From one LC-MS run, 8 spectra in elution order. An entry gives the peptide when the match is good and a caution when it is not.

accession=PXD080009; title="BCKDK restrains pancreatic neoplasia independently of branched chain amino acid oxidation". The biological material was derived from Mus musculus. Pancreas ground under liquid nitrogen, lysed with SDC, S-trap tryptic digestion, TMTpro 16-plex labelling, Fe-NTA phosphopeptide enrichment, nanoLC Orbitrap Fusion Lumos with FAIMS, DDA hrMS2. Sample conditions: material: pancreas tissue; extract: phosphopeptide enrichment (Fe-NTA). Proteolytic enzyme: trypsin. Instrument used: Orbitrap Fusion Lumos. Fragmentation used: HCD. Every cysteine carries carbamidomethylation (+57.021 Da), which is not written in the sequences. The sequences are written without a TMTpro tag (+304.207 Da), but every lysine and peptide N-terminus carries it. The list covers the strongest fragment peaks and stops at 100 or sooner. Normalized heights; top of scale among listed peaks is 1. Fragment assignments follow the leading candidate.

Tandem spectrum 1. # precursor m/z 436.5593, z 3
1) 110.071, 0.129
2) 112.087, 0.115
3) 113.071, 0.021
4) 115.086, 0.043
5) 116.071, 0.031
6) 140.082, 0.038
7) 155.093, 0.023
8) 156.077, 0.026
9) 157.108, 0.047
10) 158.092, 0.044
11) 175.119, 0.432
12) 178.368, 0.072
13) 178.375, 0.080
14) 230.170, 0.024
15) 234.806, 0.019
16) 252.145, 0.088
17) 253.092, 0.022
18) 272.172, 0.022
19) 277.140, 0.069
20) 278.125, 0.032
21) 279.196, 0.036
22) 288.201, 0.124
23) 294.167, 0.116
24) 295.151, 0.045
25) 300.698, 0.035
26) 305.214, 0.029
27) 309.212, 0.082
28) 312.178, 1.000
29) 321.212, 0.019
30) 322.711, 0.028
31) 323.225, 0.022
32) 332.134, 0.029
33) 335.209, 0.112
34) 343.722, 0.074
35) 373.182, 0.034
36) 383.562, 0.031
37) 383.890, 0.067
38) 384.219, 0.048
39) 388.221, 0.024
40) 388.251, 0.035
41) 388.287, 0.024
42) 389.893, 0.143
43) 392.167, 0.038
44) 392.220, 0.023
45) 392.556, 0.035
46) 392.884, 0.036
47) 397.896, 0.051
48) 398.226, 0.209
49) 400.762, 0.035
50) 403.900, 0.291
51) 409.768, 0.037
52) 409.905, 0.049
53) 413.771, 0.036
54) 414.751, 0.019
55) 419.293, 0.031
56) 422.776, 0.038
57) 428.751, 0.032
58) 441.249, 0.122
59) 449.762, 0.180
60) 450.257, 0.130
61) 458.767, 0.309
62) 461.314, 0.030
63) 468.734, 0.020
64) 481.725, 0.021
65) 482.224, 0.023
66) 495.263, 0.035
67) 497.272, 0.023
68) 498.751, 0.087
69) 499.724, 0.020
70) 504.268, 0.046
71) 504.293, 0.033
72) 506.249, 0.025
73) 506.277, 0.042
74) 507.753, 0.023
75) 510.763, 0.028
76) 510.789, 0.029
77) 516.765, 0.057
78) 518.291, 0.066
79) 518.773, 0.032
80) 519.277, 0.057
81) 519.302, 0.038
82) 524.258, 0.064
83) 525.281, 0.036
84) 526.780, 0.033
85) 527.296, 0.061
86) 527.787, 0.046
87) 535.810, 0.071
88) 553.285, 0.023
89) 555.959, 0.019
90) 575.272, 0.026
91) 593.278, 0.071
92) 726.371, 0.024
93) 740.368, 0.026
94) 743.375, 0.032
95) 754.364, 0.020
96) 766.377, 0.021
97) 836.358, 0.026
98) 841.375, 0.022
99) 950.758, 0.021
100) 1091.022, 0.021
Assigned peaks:
ion	m/z
y1+ +R	175.119
y2+ +H	312.178
y4+ +PD	524.258
b1+ +R	461.314
b2++ +R	309.212
b5++ +S[Phospho]PD	498.751
y1-H2O+	157.108
y1-NH3+	158.092
y2-H2O+	294.167
y2-NH3+	295.151
y4-H2O+	506.249
y5-H3PO4+	593.278
b2-NH3++	300.698
b3-H3PO4++	343.722
b5-H3PO4++	449.762
b6-H3PO4++	518.291
p-H3PO4+++	403.900
internal DH	253.092
imm. H	110.071
imm. R-NH3	112.087
whole tag	305.214
Peptide call: RRS[Phospho]PDHR (confidence 98%)

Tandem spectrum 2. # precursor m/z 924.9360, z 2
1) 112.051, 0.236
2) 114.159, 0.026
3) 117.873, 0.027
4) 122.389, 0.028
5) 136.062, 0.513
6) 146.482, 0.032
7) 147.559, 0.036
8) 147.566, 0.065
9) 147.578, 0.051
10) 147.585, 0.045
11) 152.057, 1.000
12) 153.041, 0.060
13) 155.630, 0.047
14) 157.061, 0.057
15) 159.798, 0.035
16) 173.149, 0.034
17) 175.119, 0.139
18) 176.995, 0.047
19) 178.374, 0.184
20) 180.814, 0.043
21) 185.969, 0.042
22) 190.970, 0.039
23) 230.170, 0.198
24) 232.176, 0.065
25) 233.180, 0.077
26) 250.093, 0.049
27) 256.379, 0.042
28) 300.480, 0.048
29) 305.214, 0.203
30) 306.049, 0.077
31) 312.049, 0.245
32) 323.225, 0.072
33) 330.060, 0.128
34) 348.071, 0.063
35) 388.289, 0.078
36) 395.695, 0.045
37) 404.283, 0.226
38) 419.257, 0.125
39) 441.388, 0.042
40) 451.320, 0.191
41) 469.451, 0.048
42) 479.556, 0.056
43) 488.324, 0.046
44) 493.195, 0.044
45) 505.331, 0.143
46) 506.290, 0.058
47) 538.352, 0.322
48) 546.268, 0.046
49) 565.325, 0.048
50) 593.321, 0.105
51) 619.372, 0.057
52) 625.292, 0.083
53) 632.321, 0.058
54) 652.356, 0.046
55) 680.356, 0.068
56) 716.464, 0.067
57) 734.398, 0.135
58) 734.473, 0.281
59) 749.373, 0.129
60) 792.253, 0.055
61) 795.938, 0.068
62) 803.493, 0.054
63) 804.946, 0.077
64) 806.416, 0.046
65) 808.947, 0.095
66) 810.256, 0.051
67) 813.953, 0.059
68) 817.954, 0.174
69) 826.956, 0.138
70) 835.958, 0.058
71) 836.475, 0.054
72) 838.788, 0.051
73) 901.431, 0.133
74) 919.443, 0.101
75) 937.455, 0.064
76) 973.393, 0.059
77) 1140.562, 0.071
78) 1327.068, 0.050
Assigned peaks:
ion	m/z
y1+ +K	451.320
y2+ +S	538.352
y4+ +PV	734.473
b1+ +N	419.257
b2+ +S	506.290
b3+ +S	593.321
b4+ +S	680.356
y4-H2O+	716.464
y5-H3PO4+	803.493
b5-H3PO4+	749.373
a3+	565.325
a4+	652.356
whole tag	305.214
Peptide call: NSSSS[Phospho]TS[Phospho]PVSK (confidence 75%); else NSSSST[Phospho]S[Phospho]PVSK (confidence 15%); else NSSS[Phospho]STS[Phospho]PVSK (confidence 10%)
Positional isomers that this scan does not fully resolve.

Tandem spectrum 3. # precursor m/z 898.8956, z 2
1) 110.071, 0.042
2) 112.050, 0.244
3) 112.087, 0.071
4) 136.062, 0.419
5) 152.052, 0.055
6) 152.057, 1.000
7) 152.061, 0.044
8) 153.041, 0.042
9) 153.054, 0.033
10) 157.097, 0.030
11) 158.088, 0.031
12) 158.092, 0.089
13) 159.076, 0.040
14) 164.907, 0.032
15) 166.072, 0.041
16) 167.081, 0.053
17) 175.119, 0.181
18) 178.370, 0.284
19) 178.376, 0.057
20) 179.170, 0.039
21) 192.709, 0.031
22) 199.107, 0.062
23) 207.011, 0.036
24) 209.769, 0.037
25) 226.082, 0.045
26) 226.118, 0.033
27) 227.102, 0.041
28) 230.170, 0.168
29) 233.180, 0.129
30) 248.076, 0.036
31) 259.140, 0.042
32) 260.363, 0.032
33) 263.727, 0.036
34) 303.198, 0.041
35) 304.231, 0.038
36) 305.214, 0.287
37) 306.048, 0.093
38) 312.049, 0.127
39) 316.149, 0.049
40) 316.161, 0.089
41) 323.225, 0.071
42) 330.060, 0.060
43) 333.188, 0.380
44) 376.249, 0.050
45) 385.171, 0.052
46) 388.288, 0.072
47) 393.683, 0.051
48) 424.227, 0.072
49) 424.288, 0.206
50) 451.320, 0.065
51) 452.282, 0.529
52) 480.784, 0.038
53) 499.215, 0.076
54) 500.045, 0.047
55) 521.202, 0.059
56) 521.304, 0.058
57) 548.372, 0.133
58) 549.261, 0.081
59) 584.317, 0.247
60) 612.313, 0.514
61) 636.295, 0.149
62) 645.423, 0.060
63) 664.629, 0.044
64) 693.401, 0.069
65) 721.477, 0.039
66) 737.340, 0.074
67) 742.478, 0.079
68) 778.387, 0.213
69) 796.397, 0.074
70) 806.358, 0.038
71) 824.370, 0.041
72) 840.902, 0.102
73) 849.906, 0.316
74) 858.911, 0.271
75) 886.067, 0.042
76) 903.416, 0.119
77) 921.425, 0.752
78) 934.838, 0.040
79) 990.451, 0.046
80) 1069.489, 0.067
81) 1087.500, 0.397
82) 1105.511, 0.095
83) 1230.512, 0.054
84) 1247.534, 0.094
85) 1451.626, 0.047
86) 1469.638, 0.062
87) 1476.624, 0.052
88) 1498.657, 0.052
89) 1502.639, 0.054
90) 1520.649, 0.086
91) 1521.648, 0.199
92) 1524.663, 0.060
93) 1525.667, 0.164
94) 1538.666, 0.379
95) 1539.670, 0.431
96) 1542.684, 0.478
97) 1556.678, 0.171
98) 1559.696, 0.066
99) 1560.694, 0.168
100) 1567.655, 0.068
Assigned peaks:
ion	m/z
y1+ +R	175.119
y3+ +GT	333.188
y5+ +SE	549.261
y6+ +S	636.295
y7+ +T	737.340
y8+ +S	824.370
y9+ +P	921.425
b1+ +F	452.282
b2+ +C	612.313
y1-NH3+	158.092
y2-NH3+	259.140
y3-NH3+	316.161
y8-H2O+	806.358
y9-H2O+	903.416
y10-H3PO4+	990.451
y11-H3PO4+	1087.500
y12-H3PO4+	1247.534
b4-H3PO4+	778.387
b8-H2O+	1230.512
a1+	424.288
a2+	584.317
p-H3PO4++	849.906
imm. R-NH3	112.087
whole tag	305.214
Peptide call: FCPS[Phospho]PSTSSEGTR (confidence 98%)

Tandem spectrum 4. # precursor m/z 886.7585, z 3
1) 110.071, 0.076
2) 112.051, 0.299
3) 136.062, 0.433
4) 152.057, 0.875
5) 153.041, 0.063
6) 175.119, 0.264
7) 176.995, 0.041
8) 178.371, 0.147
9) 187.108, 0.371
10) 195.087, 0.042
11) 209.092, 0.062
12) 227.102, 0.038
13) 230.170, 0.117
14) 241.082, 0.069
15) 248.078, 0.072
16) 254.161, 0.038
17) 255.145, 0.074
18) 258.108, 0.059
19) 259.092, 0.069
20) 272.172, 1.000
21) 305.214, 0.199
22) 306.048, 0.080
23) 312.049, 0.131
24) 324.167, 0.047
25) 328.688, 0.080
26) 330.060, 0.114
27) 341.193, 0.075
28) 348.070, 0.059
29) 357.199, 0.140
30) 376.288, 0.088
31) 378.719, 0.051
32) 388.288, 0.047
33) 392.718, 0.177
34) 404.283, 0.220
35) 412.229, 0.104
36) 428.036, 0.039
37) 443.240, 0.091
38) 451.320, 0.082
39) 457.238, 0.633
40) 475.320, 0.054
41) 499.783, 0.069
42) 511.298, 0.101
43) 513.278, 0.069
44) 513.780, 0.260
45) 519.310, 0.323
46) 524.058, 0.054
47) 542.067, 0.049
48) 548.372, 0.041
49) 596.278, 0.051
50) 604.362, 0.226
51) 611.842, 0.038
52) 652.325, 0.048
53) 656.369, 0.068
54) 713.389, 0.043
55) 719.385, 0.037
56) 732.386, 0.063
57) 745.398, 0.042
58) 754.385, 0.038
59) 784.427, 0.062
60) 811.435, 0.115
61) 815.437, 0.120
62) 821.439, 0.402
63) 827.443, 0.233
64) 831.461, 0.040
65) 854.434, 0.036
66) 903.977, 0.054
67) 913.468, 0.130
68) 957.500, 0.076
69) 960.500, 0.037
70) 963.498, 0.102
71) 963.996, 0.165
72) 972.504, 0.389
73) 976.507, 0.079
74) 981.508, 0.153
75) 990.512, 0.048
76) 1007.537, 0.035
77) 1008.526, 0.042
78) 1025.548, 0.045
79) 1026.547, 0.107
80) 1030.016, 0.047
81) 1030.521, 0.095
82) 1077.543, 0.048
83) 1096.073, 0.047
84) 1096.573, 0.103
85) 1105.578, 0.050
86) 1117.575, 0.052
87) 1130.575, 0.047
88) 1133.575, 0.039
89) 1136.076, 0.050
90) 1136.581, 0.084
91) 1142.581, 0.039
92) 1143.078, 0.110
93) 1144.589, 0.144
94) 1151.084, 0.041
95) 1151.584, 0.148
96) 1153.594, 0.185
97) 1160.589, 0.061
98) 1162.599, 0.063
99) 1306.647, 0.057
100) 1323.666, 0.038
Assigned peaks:
ion	m/z
y1+ +R	175.119
y2+ +P	272.172
b1+ +V	404.283
b2+ +D	519.310
b3+ +H	656.369
b3++	328.688
b4+ +G	713.389
b4++	357.199
b5+ +A	784.427
b5++	392.718
b6+ +E	913.468
b6++	457.238
b7+ +I	1026.547
b7++	513.780
y2-H2O+	254.161
y2-NH3+	255.145
y3-H3PO4+	341.193
y4-H3PO4+	412.229
y5-H3PO4+	511.298
y10-H3PO4+	1025.548
y10-H3PO4++	513.278
b9-H2O++	611.842
b11-H3PO4++	719.385
b13-H3PO4++	811.435
b16-H3PO4++	976.507
a1+	376.288
internal GAE	258.108
imm. H	110.071
whole tag	305.214
Peptide call: VDHGAEIITQS[Phospho]PSRSSVAS[Phospho]PR (confidence 65%); else VDHGAEIIT[Phospho]QSPSRSSVAS[Phospho]PR (confidence 35%)
Positional isomers that this scan does not fully resolve.

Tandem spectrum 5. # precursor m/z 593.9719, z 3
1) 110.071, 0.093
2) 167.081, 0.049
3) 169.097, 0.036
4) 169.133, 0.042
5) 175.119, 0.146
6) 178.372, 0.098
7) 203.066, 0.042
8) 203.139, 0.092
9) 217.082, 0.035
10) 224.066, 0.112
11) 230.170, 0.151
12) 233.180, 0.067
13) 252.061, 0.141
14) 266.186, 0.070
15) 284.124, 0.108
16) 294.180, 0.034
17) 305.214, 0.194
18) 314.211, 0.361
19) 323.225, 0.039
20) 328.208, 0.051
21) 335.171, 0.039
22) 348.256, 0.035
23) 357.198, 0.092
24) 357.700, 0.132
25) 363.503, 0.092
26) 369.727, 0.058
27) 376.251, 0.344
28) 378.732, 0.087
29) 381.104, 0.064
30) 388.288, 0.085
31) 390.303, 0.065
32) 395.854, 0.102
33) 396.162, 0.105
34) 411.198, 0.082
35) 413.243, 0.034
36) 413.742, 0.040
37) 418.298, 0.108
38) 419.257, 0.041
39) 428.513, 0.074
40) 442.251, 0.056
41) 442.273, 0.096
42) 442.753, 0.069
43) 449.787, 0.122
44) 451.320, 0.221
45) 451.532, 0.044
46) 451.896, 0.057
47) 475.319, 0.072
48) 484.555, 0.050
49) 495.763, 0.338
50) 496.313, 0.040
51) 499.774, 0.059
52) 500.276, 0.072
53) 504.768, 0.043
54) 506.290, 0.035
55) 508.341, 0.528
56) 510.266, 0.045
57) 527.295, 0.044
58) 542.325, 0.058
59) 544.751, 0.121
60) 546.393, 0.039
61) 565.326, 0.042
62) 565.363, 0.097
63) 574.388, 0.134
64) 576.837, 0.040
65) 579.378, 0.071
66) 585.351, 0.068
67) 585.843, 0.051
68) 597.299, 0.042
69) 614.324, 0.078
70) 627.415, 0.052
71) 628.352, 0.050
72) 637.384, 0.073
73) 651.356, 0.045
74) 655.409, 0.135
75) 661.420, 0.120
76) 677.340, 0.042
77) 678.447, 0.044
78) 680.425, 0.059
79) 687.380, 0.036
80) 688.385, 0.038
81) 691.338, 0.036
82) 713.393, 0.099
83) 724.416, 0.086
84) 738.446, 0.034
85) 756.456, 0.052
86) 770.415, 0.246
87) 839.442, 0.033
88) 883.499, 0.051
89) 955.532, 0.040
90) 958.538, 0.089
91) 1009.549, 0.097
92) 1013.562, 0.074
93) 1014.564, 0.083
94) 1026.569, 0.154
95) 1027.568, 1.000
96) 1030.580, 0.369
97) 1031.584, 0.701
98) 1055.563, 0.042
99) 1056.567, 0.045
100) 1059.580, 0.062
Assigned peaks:
ion	m/z
y1+ +K	451.320
y2+ +G	508.341
y3+ +E	637.384
y4+ +S	724.416
y5+ +D	839.442
b1+ +A	376.251
b3-H3PO4+	542.325
b4-H3PO4+	655.409
b5-H3PO4+	756.456
a1+	348.256
whole tag	305.214
Peptide call: APS[Phospho]LTSDSEGK (confidence 90%)
Likely interfering peptide: HVGDLGNVTAGK (3+), giving y3+ 579.378, y4+ 680.425, b4+ 713.393, b6+ 883.499

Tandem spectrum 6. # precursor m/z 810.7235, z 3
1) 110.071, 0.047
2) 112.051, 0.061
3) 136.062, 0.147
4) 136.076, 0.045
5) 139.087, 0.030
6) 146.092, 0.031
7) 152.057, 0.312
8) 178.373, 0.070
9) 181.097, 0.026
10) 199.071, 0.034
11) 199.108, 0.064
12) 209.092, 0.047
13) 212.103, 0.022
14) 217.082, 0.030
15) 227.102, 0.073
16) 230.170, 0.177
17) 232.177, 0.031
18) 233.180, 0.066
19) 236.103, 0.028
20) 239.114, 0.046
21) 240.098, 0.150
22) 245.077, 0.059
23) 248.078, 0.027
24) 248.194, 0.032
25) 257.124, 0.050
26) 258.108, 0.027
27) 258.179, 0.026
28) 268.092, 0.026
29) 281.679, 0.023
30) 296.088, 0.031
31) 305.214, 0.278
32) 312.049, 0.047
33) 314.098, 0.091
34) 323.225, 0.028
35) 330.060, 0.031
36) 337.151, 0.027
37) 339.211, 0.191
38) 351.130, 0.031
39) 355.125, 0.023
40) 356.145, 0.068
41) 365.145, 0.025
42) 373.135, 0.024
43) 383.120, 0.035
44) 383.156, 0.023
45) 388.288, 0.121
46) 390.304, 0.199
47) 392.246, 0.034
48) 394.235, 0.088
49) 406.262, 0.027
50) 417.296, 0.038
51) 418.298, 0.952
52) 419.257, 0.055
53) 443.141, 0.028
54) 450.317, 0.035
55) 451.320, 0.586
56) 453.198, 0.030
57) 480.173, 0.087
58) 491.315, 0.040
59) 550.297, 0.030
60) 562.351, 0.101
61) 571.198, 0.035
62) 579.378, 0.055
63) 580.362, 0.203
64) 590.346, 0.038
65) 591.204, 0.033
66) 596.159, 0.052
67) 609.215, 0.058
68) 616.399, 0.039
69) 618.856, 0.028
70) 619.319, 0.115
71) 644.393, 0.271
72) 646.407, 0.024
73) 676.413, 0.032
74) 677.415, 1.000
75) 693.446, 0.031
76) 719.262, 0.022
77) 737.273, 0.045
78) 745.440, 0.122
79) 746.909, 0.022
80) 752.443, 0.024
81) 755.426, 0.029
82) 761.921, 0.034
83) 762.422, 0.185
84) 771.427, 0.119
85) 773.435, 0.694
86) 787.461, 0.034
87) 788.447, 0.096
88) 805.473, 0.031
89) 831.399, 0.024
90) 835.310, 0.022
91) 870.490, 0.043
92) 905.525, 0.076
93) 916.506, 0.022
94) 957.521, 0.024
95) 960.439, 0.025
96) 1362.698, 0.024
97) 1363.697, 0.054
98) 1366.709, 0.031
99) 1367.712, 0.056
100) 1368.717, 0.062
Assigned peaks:
ion	m/z
y1+ +K	451.320
y2+ +E	580.362
y3+ +P	677.415
y3++	339.211
y4+ +Q	805.473
b1+ +L	418.298
b3+ +PE	644.393
b4+ +E	773.435
b5+ +P	870.490
b6+ +S	957.521
y2-H2O+	562.351
y2-H2O++	281.679
y4-H2O+	787.461
y4-NH3+	788.447
y4-H2O++	394.235
y5-NH3+	916.506
b4-H2O+	755.426
a1+	390.304
a3+	616.399
a4+	745.440
internal PE-CO	199.108
internal PE-H2O	209.092
internal ED-CO	217.082
internal PE	227.102
internal EQ-H2O	240.098
internal ED	245.077
internal QQ	257.124
internal EQ	258.108
internal DEQ-H2O	355.125
internal PEE	356.145
internal DEQ	373.135
internal PEEP	453.198
internal PSS[Phospho]ED	596.159
whole tag	305.214
Peptide call: LPEEPSS[Phospho]EDEQQPEK (confidence 95%); else LPEEPS[Phospho]SEDEQQPEK (confidence 5%)
Positional isomers that this scan does not fully resolve.

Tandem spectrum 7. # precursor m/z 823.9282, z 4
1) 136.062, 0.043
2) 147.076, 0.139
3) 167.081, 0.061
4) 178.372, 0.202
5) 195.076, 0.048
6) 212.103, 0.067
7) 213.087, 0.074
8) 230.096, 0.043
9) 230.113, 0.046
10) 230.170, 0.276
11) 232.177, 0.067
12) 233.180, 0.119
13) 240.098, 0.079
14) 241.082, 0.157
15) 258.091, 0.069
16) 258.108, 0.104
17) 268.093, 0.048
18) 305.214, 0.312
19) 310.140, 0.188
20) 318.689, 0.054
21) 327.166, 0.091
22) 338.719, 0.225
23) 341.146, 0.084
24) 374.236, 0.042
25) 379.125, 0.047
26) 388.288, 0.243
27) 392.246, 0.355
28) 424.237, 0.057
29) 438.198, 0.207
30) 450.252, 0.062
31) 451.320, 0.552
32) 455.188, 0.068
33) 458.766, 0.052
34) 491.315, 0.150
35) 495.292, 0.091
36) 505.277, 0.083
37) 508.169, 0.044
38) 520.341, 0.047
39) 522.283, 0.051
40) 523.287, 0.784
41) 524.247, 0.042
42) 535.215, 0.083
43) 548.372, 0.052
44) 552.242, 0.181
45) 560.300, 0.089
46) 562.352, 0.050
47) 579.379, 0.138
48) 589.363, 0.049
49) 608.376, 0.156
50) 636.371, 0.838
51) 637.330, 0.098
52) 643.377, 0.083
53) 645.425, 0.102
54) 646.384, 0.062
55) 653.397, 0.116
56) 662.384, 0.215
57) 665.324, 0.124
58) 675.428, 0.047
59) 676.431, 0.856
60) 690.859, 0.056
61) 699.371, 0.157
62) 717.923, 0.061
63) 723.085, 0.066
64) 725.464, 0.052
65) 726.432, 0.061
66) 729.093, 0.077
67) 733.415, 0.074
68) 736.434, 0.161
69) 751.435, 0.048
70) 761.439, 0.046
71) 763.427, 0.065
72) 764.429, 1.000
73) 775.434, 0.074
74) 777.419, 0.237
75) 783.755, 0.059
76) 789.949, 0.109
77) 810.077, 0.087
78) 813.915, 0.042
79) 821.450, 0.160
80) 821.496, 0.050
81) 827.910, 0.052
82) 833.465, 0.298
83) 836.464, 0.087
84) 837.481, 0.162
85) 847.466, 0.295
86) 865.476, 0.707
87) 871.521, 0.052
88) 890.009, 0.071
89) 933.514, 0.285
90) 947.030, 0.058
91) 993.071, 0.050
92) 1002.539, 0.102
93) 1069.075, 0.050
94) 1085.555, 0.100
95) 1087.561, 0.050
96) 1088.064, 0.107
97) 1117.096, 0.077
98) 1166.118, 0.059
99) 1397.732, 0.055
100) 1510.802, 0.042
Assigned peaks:
ion	m/z
y1+ +K	451.320
y2+ +Q	579.379
y3+ +P	676.431
y3++	338.719
y4+ +C	836.464
y5+ +P	933.514
y16+++	810.077
b1+ +S	392.246
b2+ +M	523.287
b3+ +L	636.371
b4+ +Q	764.429
b5+ +T	865.476
y2-NH3+	562.352
y6-H3PO4+	1002.539
y7-H3PO4++	717.923
y8-H3PO4++	761.439
y9-H3PO4++	789.949
y10-H3PO4++	833.465
y11-H3PO4++	890.009
y12-H3PO4++	947.030
y15-H3PO4++	1117.096
b2-H2O+	505.277
b5-H2O+	847.466
a2+	495.292
a3+	608.376
a4+	736.434
a5+	837.481
internal QT-H2O	212.103
internal PD	213.087
internal PC-CO	230.096
internal QT	230.113
internal PC	258.091
internal PPD	310.140
internal QTP	327.166
internal PDQ	341.146
internal PPDQ	438.198
internal PDQN	455.188
internal SK	520.341
internal PPDQN	552.242
internal PPDQNL	665.324
whole tag	305.214
Peptide call: SMLQTPPDQNLSGSKS[Phospho]PCPQK (confidence 98%)

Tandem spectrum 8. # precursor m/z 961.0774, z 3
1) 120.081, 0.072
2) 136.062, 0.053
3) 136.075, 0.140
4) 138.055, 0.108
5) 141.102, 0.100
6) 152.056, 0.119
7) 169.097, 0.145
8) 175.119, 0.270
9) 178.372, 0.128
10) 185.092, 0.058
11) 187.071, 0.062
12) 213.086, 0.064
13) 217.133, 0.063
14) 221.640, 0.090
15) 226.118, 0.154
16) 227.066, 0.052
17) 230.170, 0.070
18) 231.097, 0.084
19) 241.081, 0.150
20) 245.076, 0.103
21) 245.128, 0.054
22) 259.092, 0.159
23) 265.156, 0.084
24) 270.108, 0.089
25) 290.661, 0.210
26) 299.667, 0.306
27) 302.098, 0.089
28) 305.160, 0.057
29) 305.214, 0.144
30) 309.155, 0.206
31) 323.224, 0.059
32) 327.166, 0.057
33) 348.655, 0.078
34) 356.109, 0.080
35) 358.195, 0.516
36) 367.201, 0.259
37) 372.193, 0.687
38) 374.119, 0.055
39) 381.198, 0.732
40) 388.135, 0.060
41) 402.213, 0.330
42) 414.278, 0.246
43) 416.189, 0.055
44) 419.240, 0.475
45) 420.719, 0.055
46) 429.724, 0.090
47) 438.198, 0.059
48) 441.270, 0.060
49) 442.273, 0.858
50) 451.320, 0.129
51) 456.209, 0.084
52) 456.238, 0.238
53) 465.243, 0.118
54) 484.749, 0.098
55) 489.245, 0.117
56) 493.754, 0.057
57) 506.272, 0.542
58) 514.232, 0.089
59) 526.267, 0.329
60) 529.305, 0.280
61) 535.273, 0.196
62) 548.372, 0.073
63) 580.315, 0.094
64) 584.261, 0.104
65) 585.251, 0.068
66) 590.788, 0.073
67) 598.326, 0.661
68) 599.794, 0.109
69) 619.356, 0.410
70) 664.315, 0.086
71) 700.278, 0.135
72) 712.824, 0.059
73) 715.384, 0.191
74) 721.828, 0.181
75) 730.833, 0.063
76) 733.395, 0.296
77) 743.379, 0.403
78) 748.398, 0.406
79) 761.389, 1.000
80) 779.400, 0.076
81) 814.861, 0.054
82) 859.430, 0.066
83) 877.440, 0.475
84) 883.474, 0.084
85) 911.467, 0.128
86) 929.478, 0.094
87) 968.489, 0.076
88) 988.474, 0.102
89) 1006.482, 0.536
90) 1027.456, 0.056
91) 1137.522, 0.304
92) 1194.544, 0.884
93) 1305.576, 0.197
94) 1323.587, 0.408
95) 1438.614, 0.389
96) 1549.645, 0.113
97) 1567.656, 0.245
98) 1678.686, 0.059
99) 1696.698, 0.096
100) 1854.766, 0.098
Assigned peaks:
ion	m/z
y1+ +R	175.119
y3+ +PF	419.240
y4+ +S	506.272
y5+ +L	619.356
y6+ +E	748.398
y7+ +E	877.440
y8+ +E	1006.482
y9+ +M	1137.522
y10+ +G	1194.544
y11+ +E	1323.587
y12+ +D	1438.614
y13+ +E	1567.656
y14+ +E	1696.698
y16+ +GT	1854.766
b1+ +H	442.273
b1++	221.640
b2+ +S	529.305
b2++	265.156
b3++ +S[Phospho]	348.655
b6+ +YPA	1027.456
b6++	514.232
y2-NH3+	305.160
y3-NH3+	402.213
y4-NH3+	489.245
y4-NH3++	245.128
y7-H2O+	859.430
y8-H2O+	988.474
y11-H2O+	1305.576
y13-H2O+	1549.645
y14-H2O+	1678.686
b3-H3PO4+	598.326
b3-H3PO4++	299.667
b4-H3PO4+	761.389
b4-H3PO4++	381.198
b5-H3PO4++	429.724
b6-H3PO4+	929.478
b6-H3PO4++	465.243
b7-H3PO4++	493.754
b8-H2O++	584.261
b11-H3PO4++	730.833
a1+	414.278
internal PA-CO	141.102
internal PA	169.097
internal SP	185.092
internal EG	187.071
internal TE-H2O	213.086
internal PAG	226.118
internal ED-H2O	227.066
internal TE	231.097
internal EE-H2O	241.081
internal ED	245.076
internal EE	259.092
internal DEG	302.098
internal PAGT	327.166
internal EED-H2O	356.109
internal EED	374.119
internal EEE	388.135
internal PAGTE	456.209
internal PAGTEE	585.251
imm. F	120.081
imm. Y	136.075
whole tag	305.214
Peptide call: HSS[Phospho]YPAGTEEDEGMEEELSPFR (confidence 98%)